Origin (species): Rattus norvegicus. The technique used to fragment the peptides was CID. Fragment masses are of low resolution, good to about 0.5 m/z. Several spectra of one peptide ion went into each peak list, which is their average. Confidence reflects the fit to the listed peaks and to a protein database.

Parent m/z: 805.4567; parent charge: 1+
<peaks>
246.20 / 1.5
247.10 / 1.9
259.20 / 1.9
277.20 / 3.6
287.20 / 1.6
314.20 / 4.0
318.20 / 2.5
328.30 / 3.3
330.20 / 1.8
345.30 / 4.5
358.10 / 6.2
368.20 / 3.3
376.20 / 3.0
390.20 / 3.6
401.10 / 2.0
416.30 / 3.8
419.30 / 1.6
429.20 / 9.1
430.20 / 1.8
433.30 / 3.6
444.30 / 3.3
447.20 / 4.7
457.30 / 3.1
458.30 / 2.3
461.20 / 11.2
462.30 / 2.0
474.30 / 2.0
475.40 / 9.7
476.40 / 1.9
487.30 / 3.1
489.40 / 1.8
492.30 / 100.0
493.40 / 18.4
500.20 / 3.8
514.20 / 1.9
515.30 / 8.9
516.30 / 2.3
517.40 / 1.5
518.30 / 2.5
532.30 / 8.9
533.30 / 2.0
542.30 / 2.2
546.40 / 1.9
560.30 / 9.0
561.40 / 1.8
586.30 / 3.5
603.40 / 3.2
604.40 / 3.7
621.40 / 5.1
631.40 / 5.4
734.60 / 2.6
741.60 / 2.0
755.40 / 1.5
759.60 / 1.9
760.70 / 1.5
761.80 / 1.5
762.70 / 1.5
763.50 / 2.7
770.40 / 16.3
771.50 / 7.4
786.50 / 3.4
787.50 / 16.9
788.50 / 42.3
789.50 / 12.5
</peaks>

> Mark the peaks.
b4 461.20; b4 M+1 462.30; y4 492.30; y4 M+1 493.40; a5 532.30; b5 560.30; b5 M+1 561.40; p-H2O 787.50; p-NH3 788.50

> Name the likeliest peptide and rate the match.
ALEFVAR (prob. 0.99)

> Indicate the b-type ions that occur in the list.
b4 and b5.

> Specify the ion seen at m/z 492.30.
Peak at m/z 492.30, assigned y4: the last 4 residues (FVAR), charge 1+.

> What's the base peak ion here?
The annotation at m/z 492.30 is y4, which stands for the last 4 residues (FVAR), charge 1+.